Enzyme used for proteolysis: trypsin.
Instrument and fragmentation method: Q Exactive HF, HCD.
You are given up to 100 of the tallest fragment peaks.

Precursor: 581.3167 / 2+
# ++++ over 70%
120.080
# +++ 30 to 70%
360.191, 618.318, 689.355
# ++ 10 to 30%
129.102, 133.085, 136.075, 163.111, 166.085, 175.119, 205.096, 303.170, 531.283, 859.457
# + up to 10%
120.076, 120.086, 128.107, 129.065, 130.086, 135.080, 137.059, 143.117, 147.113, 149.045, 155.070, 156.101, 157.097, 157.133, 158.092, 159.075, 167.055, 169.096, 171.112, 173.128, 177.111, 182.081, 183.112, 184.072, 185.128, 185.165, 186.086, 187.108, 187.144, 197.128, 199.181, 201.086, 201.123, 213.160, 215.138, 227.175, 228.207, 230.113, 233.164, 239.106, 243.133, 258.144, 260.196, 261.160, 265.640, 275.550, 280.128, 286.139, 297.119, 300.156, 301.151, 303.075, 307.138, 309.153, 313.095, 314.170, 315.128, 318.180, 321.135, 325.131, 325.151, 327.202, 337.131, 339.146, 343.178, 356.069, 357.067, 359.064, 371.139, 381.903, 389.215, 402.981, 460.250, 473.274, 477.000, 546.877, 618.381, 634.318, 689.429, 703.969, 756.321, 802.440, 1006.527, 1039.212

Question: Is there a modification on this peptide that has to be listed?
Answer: Yes, list acetylation on the N-terminus.

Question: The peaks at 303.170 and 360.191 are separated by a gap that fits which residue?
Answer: The separation is 57.021, consistent with glycine (G) at residue mass 57.021.

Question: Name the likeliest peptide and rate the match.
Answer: [Acetyl]-LFGLASAAVDR (prob. 0.90)

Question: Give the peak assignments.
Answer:
F immonium: 120.080
y7: 689.355
b3: 360.191
y6: 618.318
y1: 175.119
b2: 303.170
y9: 859.457
internal-FG: 205.096
y5: 531.283
y4: 460.250
y8: 802.440
a1: 128.107
internal-AVD: 286.139
internal-GL-CO: 143.117
internal-FGL: 318.180
b4: 473.274
y1-NH3: 158.092
b1: 156.101
internal-GL: 171.112
y6-NH3 2+: 301.151
internal-LA: 185.128
internal-LA-CO: 157.133
internal-ASA: 230.113
y3: 389.215
y10: 1006.527
internal-AS: 159.075